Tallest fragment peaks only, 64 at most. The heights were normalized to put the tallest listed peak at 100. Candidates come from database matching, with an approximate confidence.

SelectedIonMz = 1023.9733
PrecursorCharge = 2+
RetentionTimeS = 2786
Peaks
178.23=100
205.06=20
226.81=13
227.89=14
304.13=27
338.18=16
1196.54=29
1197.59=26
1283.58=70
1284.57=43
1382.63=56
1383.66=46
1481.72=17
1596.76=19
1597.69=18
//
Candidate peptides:
1. GM[+15.9949]VFDVVSGEEITEAEYR (confidence 0.90)
Elemental formula: C88H135N21O33S; Share of listed intensity explained: 50%; Bond coverage: 8 of 17; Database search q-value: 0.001; Source protein: Uncharacterized protein (I4F81_010684, A0ACC3CDZ8); Residues: 409-426; Order not shown by the fragments: G1-M2, G9-E16, Y17-R18
Assignments: {"y2": 338.18, "y10": 1196.54, "y11": 1283.58, "y12": 1382.63, "y13": 1481.72, "y14": 1596.76, "b2": 205.06, "b3": 304.13}

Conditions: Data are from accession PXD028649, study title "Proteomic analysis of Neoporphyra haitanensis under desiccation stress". Taxonomy: Pyropia haitanensis. Sample details: material: thalli; treatment: hydrated (control). The peptides come from proteins digested with trypsin. Note that the data were acquired on Orbitrap Fusion Lumos with HCD fragmentation.